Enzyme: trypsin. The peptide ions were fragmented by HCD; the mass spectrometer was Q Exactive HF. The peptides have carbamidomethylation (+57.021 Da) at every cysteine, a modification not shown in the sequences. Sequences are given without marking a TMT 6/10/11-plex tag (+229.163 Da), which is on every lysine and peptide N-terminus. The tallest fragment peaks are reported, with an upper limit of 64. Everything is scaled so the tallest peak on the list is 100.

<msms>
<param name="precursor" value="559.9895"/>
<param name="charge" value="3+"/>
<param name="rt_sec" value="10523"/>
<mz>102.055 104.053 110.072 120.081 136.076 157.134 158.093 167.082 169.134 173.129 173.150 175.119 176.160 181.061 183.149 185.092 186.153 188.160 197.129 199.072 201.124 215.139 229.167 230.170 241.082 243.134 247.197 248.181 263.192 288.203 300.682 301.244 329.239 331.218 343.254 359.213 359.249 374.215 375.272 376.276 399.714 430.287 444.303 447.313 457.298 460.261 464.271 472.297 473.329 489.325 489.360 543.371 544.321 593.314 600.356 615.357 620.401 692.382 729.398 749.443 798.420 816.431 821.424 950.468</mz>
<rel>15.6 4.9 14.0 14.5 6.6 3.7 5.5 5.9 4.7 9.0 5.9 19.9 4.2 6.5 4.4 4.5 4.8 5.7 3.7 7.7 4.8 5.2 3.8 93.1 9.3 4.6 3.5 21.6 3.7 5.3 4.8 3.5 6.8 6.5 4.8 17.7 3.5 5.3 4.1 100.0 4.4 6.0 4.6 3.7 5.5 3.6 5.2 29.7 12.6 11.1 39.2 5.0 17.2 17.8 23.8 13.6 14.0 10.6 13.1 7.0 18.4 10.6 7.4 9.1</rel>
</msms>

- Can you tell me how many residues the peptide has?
  The peptide is 10 residues long.

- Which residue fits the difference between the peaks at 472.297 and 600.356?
  That is a gap of 128.059, so it matches glutamine (Q) (residue mass 128.059).

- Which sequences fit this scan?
  ELQESIEMLK
P(correct): 0.99

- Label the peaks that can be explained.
  376.28 is y1; 489.36 is y2; 620.40 is y3; 749.44 is y4; 359.21 is b1; 472.30 is b2; 600.36 is b3; 729.40 is b4; 816.43 is b5; 359.25 is y1-NH3; 798.42 is b5-H2O; 331.22 is a1; 444.30 is a2; 102.06 is imm(E); 104.05 is imm(M); 230.17 is tag ion

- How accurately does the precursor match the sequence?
  Theoretical m/z 559.9881; mass error +2.5 ppm.

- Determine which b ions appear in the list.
  b1, b2, b3, b4 and b5.